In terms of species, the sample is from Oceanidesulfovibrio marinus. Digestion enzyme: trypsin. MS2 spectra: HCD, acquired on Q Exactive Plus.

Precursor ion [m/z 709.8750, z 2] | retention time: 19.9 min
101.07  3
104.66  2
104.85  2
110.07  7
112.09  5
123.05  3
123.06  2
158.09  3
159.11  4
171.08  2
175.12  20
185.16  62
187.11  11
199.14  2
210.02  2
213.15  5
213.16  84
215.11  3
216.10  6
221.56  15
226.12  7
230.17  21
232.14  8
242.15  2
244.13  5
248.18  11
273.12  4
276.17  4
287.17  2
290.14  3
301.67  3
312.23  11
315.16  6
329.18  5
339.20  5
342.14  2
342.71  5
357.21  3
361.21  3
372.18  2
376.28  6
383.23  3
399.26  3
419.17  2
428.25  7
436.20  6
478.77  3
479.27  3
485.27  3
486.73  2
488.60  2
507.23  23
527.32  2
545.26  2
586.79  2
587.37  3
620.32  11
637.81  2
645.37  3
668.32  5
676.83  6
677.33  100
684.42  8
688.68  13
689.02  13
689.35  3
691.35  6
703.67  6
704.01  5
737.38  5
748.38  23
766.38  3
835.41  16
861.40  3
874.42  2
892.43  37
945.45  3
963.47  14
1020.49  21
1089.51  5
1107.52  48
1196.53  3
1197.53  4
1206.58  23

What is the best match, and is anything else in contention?
LVVSGAGSGAIAC(+57.02)TR
Match confidence: firm
Not ruled out: none

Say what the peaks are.
R-NH3 immonium 112.09, y1-NH3 158.09, internal VS-CO 159.11, y1 175.12, a2 185.16, internal VS 187.11, internal VV 199.14, b2 213.16, internal SGA 216.10, internal VSG-H2O 226.12, internal GAI 242.15, internal VSG 244.13, internal SGAG 273.12, y2 276.17, b3 312.23, internal VSGA 315.16, internal SGAI 329.18, b4 399.26, y3-NH3 419.17, y3 436.20, y4 507.23, b6 527.32, y12-H2O^2 545.26, y5 620.32, y6 691.35, y7 748.38, y8 835.41, y9-H2O 874.42, y9 892.43, y10-H2O 945.45, y10 963.47, y11 1020.49, y12-H2O 1089.51, y12 1107.52, y13 1206.58